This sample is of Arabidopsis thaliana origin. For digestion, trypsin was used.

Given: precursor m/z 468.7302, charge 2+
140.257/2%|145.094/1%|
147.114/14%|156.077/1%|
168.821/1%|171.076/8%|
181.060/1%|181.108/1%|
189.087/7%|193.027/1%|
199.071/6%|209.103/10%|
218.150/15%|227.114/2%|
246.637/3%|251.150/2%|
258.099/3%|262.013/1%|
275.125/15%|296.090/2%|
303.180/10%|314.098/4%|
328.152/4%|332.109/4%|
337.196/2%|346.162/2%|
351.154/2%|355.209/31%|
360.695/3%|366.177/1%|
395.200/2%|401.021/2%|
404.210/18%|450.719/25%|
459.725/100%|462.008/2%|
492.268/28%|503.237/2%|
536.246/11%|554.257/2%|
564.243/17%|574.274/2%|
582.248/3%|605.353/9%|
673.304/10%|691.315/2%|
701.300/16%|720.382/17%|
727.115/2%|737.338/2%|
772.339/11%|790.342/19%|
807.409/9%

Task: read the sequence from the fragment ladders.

Precursor m/z 468.7302 at 2+ works out to 935.446 Da neutral mass.

Here is the y series, read from the C-terminus and starting from water plus a proton (19.018):
y1 147.114: +128.096 = K
y2 218.150: +71.036 = A
y3 355.209: +137.059 = H
y4 492.268: +137.059 = H
y5 605.353: +113.085 = L/I
y6 720.382: +115.029 = D
y7 807.409: +87.027 = S
Interval from the last y ion to the full peptide (MH+): 129.04 = E

From the N-terminus, the b series, with one proton (1.007) as its origin:
b(n) 332.109: +331.102 = a gap that this step does not resolve
b(n) 582.248: +250.139 = perhaps H + L/I (order unknown)
b(n) 790.342: +208.094 = perhaps A + H (order unknown)
Delta mass, final b ion to full peptide (MH+ minus water): 128.10 = K

The sequence assigned to this spectrum is ESDLHHAK, and its computed mass is 935.446 Da. The masses do not tell L from I, so that choice is not read from the ladders.

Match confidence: 0.99
Ion assignments: 147.114 -> y1, 218.150 -> y2, 355.209 -> y3, 492.268 -> y4, 246.637 -> y4++, 605.353 -> y5, 303.180 -> y5++, 720.382 -> y6, 360.695 -> y6++, 807.409 -> y7, 404.210 -> y7++, 332.109 -> b3, 582.248 -> b5, 790.342 -> b7, 337.196 -> y3-H2O, 395.200 -> y7-H2O++, 199.071 -> b2-H2O, 314.098 -> b3-H2O, 564.243 -> b5-H2O, 701.300 -> b6-H2O, 351.154 -> b6-H2O++, 772.339 -> b7-H2O, 189.087 -> a2, 554.257 -> a5, 459.725 -> parent-H2O++, 181.108 -> int. HA-CO, 209.103 -> int. HA, 251.150 -> int. LH, 275.125 -> int. HH, 346.162 -> int. HHA, 366.177 -> int. DLH, 503.237 -> int. DLHH